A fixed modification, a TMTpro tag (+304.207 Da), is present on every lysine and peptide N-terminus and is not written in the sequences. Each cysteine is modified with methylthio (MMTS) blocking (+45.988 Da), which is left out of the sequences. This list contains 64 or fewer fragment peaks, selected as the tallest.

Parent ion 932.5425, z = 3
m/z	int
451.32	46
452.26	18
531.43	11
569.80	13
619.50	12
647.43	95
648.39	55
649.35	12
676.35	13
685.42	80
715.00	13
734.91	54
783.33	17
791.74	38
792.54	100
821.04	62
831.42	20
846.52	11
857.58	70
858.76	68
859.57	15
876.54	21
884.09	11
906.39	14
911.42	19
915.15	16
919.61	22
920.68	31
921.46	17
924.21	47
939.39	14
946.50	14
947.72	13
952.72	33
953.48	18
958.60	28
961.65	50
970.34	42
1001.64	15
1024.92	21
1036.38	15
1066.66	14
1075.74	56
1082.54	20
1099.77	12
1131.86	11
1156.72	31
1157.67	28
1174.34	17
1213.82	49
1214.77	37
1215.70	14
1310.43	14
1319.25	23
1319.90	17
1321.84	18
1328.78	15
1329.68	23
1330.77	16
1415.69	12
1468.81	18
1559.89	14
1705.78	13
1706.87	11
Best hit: LLHYLGHVMVN[+0.9840]GPTTPIPVK
Certainty: 70%
Marked peaks: 451.32 (y1), 452.26 (y1 13C), 531.43 (b2), 569.80 (b7^2+), 619.50 (b8^2+), 647.43 (y3), 734.91 (b10^2+), 791.74 (b11^2+), 831.42 (b4), 857.58 (y5), 919.61 (b14^2+), 958.60 (y6), 970.34 (b15^2+), 1001.64 (b6), 1156.72 (y8), 1213.82 (y9), 1214.77 (y9 13C), 1328.78 (y10)

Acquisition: Sample from Homo sapiens. Recorded for this sample: strain: neuroblastoma cell line expressing inducible ALK-BirA*; material: cells; extract: streptavidin pull-down of biotinylated proteins. Enzymatic digestion was performed using trypsin. Spectra from Orbitrap Fusion Lumos, fragmentation method CID. MS2 resolution: low (0.5 m/z tolerance).